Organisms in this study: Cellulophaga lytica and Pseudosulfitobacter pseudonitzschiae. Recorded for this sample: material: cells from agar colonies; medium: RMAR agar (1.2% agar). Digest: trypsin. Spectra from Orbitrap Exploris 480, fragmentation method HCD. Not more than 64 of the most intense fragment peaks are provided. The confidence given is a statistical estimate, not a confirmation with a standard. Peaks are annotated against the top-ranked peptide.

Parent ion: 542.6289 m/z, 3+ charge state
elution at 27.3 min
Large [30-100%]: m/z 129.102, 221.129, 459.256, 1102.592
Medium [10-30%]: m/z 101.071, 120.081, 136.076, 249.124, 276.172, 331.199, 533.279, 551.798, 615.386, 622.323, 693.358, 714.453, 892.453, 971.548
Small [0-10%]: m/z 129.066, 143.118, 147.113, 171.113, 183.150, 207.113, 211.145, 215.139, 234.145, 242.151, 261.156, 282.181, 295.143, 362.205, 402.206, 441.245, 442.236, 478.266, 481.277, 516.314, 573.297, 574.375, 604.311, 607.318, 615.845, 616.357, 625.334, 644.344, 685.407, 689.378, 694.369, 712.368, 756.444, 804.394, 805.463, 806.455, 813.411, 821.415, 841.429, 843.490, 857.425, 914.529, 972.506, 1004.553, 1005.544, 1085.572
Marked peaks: 147.113 y1 +K; 261.156 y2 +N; 362.205 y3 +T; 459.256 y4 +P; 622.323 y5 +Y; 693.358 y6 +A; 821.415 y7 +Q; 892.453 y8 +A; 1005.544 y9 +L; 1102.592 y10 +P; 551.798 y10^2; 615.845 y11^2 +K; 689.378 y12^2 +F; 249.124 b2 +TF; 805.463 b7; 1004.553 b9 +QA; 129.102 y1-H2O; 441.245 y4-H2O; 804.394 y7-NH3; 402.206 y7-H2O^2; 1085.572 y10-NH3; 604.311 b5-NH3; 221.129 a2; 183.150 int PL-CO; 211.145 int PL; 276.172 int FK; 282.181 int PLA; 295.143 int FF; 481.277 int PLAQA; 644.344 int PLAQAY; 101.071 immonium Q; 120.081 immonium F; 136.076 immonium Y
Peptide call: TFFKPLAQAYPTNK - high, 99%
Mods: none
Theoretical neutral mass: 1624.8613 Da
Error: +2.2 ppm
Explained intensity: 69%
Cleavages seen: 12 of 13
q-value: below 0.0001
Organism: Cellulophaga lytica
Looks chimeric with: AGTMGHVSATSFFPSK/3 at m/z 542.27, with 129.066 b2; 234.145 y2; 331.199 y3; 478.266 y4; 625.334 y5; 712.368 y6; 813.411 y7